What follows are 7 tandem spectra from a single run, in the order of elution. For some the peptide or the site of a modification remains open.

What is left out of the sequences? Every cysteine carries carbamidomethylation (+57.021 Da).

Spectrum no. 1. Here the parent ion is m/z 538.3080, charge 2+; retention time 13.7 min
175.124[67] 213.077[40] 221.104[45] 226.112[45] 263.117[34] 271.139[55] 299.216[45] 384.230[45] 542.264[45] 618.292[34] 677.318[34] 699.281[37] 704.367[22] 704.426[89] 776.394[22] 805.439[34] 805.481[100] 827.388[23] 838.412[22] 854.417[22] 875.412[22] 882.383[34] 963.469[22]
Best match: NGVTSLTQKK
Certainty: 0.60
Neutral mass: 1074.601 Da
What each peak is: b3 (271.14), y6 (704.43), y7 (805.48)

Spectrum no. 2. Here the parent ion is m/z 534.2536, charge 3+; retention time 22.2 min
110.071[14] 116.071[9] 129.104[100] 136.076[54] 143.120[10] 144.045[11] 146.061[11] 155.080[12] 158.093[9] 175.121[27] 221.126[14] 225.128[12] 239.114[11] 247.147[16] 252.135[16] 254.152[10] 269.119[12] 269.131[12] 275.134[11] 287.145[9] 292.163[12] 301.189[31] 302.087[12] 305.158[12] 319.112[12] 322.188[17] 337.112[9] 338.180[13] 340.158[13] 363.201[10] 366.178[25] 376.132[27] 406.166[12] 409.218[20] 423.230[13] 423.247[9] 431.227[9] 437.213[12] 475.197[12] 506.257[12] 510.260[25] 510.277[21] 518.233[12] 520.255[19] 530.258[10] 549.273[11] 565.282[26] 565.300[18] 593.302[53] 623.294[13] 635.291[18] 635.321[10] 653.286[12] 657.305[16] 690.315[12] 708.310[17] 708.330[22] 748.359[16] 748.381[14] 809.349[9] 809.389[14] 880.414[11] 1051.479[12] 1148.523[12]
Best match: YKPPGNATDM[+15.9949]STFR
Certainty: 0.90
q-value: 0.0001
From protein: Intraflagellar transport protein 81 homolog (Ift81, O35594)
Protein positions: 74-87
Neutral mass: 1599.739 Da
What each peak is: imm. Y (136.08), y1-NH3 (158.09), y1 (175.12), b2-NH3 (275.13), b2 (292.16), y2-NH3 (305.16), y2 (322.19), y3 (423.23), y4 (510.26), y5-CH4SO (593.30), y5 (657.31), y6-CH4SO (708.33), y8-CH4SO (880.41), y10-CH4SO (1051.48), y11-CH4SO (1148.52)

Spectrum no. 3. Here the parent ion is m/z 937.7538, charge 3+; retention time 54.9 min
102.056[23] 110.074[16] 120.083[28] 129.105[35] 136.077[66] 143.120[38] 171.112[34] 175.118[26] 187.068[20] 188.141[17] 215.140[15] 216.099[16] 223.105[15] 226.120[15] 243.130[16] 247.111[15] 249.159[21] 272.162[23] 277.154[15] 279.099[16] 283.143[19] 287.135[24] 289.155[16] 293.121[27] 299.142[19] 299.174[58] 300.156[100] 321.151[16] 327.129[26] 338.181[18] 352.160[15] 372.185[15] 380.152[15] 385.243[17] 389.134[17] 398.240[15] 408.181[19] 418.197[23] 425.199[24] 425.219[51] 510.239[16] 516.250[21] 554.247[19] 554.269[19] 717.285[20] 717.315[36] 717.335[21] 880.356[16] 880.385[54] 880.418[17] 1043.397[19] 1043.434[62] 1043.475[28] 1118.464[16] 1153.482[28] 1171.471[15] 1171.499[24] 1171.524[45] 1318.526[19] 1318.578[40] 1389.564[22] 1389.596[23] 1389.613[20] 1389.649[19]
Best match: LGELYDSEGDKSQAFQYYYESYR
Certainty: 0.99
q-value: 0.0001
From protein: Intraflagellar transport protein 88 homolog (Ift88, Q61371)
Protein positions: 592-614
Neutral mass: 2810.240 Da
What each peak is: imm. F (120.08), imm. Y (136.08), a2 (143.12), b2 (171.11), y1 (175.12), internal SQ (216.10), internal LY-CO (249.16), a3 (272.16), internal LY (277.15), internal YD (279.10), internal SQA (287.14), b3 (300.16), y2-NH3 (321.15), y2 (338.18), y3-NH3 (408.18), y3 (425.22), y4 (554.25), y5 (717.32), y6 (880.39), y7 (1043.43), y18++ (1118.46), y8-H2O (1153.48), y8 (1171.50), y9 (1318.58), y10 (1389.61)

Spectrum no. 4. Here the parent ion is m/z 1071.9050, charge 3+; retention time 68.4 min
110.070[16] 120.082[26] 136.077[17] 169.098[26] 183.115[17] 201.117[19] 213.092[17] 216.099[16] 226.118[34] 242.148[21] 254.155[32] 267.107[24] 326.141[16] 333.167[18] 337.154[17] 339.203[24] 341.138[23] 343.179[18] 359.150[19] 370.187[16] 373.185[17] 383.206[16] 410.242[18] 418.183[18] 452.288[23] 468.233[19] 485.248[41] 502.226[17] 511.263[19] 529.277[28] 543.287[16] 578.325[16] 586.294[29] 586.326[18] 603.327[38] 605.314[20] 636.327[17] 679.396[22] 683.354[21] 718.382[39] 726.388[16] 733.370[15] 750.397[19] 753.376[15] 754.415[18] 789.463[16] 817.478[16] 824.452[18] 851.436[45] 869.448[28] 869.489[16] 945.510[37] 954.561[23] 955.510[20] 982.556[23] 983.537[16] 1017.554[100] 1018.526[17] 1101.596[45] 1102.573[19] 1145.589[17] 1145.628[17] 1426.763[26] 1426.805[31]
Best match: HEPLQLVQPQFEMPLPALQPAVFPPSFR
Certainty: 0.90
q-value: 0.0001
From protein: Intraflagellar transport protein 52 homolog (Ift52, Q62559)
Protein positions: 318-345
Neutral mass: 3212.693 Da
What each peak is: imm. H (110.07), imm. F (120.08), b2 (267.11), internal PLQ (339.20), internal PQF (373.19), internal PALQ (410.24), internal PLQL (452.29), y5-NH3 (586.29), y5 (603.33), b5 (605.31), b6 (718.38), y6-NH3 (733.37), y6 (750.40), b8 (945.51), y9 (1017.55), y10 (1145.63), y13 (1426.76)

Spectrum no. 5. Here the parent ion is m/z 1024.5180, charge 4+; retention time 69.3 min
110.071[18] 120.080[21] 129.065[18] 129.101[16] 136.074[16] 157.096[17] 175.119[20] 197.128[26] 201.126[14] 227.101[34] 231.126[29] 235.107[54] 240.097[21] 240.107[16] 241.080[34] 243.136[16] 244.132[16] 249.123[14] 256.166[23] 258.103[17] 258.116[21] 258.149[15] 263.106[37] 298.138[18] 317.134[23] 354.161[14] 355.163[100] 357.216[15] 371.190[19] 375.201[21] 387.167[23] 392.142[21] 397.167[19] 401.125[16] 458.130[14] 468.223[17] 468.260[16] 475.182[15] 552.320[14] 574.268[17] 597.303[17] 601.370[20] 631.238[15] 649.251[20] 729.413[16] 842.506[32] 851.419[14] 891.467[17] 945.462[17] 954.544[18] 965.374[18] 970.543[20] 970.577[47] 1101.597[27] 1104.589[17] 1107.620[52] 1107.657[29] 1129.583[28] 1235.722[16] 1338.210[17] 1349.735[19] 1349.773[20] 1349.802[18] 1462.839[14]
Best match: DFEQECGVGVVVTPEQIEEAVESTINKHQLQLLAER
Certainty: 0.90
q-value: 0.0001
From protein: Glutamine--tRNA ligase (Qars1, Q8BML9)
Protein positions: 106-141
Neutral mass: 4094.043 Da
What each peak is: imm. H (110.07), imm. F (120.08), y1 (175.12), a2 (235.11), internal VGV (256.17), b2 (263.11), internal PEQ (355.16), y3 (375.20), b3 (392.14), y5 (601.37), b5-H2O (631.24), b5 (649.25), y6 (729.41), y7 (842.51), b8 (965.37), y8 (970.58), y19++ (1104.59), y9 (1107.62), y10 (1235.72), y23++ (1338.21), y11 (1349.77), y12 (1462.84)

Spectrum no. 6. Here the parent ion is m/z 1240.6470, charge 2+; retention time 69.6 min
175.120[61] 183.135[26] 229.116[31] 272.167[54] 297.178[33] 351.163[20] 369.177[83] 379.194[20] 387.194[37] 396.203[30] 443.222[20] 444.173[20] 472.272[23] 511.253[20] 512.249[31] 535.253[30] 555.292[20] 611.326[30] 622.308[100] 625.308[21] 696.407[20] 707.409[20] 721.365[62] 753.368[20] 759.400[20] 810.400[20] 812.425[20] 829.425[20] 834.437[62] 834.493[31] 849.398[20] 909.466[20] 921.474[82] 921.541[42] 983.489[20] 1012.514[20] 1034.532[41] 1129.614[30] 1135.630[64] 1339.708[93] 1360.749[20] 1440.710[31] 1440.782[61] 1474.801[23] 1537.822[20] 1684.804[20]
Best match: EVTGLQGGQGLTGFTLSLVSSLCR
Certainty: 0.90
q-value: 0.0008
From protein: Spindle and centriole-associated protein 1 (Spice1, Q8C804)
Protein positions: 357-380
Neutral mass: 2479.279 Da
What each peak is: y1 (175.12), b2 (229.12), b4-H2O (369.18), b4 (387.19), y5 (622.31), y6 (721.37), y7 (834.44), y8 (921.47), y10 (1135.63), y12 (1339.71)

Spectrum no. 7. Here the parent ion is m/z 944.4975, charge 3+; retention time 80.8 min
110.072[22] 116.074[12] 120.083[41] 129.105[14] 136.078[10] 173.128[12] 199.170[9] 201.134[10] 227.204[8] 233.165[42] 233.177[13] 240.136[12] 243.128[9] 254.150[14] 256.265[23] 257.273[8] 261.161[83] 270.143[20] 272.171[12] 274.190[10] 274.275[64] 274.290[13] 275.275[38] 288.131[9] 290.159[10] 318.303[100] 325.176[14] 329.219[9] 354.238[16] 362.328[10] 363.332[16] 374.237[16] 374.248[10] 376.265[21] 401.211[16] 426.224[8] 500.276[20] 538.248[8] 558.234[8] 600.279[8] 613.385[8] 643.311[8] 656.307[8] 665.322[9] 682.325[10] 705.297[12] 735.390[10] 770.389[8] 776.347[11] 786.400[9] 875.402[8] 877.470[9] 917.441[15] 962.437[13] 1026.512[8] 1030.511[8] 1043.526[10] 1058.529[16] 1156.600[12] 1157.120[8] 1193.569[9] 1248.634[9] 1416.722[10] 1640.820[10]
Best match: FIIVSAFDHFASVHSISAEGLTVSSLP
Certainty: 0.60
Neutral mass: 2830.471 Da
What each peak is: imm. H (110.07), imm. F (120.08), a2 (233.17), b2 (261.16), b3 (374.25), b14++ (786.40), b16-H2O++ (877.47), b20++ (1058.53), b22-H2O++ (1156.60), b11 (1248.63), b13-H2O (1416.72), b15-H2O (1640.82)

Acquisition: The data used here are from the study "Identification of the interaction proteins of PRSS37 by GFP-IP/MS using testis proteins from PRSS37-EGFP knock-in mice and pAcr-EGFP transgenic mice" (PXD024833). Taxon: Mus musculus. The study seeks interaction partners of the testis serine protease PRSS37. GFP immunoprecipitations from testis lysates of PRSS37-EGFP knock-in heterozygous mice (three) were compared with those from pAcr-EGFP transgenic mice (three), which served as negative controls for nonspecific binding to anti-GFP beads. Testis lysates immunoprecipitated with anti-GFP mAb magnetic beads; SDS elution, TCA precipitation, reduction/alkylation, trypsin digestion; nanoLC C18 90 min gradient on TripleTOF 5600, IDA mode. Sample conditions: material: testis; genotype: PRSS37-EGFP knock-in heterozygous; extract: anti-GFP immunoprecipitation. enzyme=trypsin. These spectra were measured on TripleTOF 5600.